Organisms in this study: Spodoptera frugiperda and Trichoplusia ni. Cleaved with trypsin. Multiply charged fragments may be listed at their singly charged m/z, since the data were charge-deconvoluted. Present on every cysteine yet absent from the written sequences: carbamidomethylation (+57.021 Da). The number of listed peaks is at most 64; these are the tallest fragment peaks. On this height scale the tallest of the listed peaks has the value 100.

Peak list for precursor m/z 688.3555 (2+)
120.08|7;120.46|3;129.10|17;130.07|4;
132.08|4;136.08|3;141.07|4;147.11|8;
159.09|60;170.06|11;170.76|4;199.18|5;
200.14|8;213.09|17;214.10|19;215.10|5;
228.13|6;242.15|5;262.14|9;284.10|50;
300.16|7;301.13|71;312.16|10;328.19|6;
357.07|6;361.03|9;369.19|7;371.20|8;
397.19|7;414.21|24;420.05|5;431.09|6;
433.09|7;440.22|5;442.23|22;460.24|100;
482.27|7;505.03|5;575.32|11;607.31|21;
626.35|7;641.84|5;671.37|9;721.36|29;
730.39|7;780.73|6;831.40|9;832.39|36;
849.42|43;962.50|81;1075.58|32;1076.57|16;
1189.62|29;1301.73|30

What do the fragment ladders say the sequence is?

The precursor is at m/z 688.3555, its charge is 2+, and its neutral mass is 1374.696 Da.

y ions in order from the C-terminus, measured from water plus a proton (19.018):
y1 147.11: +128.09 = K
y2 262.14: +115.03 = D
y4 460.24: +198.10 = possibly P + T (order not shown)
y5 607.31: +147.07 = F
y6 721.36: +114.05 = N
y7 849.42: +128.06 = Q
y8 962.50: +113.08 = L/I
y9 1075.58: +113.08 = L/I
y10 1189.62: +114.04 = N
MH+ - last y ion: 186.08 = W

b ladder, read from the N-terminal end, beginning with a proton (1.007):
b2 301.13: +300.12 = possibly H + Y, or N + W (order not shown)
b3 414.21: +113.08 = L/I

Reading, N- to C-terminus: WNLLQNF{198.10}DK (unresolved stretches are given as masses). I and L are not distinguished.

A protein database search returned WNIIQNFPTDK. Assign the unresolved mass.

- PT: calculated 198.100, observed 198.10
The peptide's calculated mass is 1374.693 Da.

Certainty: 0.99
Ions assigned:
- immonium F, 120.08
- y1-H2O, 129.10
- y1, 147.11
- immonium W, 159.09
- internal NI-CO, 200.14
- internal NI, 228.13
- internal IQ, 242.15
- y2, 262.14
- b2-NH3, 284.10
- b2, 301.13
- b3-NH3, 397.19
- b3, 414.21
- y4-H2O, 442.23
- y4, 460.24
- y5, 607.31
- y6, 721.36
- y7-H2O, 831.40
- y7-NH3, 832.39
- y7, 849.42
- y8, 962.50
- y9, 1075.58
- y10, 1189.62